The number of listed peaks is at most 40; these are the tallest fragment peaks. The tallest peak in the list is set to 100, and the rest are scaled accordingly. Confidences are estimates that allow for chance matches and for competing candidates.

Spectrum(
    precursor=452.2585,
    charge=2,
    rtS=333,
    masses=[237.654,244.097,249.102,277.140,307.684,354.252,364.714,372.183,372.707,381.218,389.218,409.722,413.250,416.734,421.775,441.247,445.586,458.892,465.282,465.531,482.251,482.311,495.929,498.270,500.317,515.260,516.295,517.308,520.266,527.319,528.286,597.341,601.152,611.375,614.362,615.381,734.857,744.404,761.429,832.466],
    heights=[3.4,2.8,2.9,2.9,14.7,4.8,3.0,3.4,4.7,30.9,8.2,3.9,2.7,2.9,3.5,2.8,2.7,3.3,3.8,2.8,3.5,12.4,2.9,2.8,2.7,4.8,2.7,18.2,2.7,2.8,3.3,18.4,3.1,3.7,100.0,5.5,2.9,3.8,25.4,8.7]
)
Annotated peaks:
307.684  y5^2
354.252  internal PKK
372.183  y3-NH3
372.707  y6-NH3^2
381.218  y6^2
389.218  y3
416.734  y7^2
482.311  internal PKKQ
498.270  b5-NH3
517.308  y4
597.341  y5-NH3
614.362  y5
744.404  y6-NH3
761.429  y6
832.466  y7
Peptide call: AAFPKKQN (secure, 99%)
Modified residues: none; Intensity explained: 76%; Bond coverage: 5 of 7; Protein's organism: Mus musculus; Measured neutral mass: 902.502 Da

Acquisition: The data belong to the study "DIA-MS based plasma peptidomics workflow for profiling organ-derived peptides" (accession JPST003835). The sample was sourced from Mus musculus. The sample: material: liver; extract: endogenous peptide extract. No protease step here; the peptides were measured undigested. The instrument in this experiment was timsTOF HT.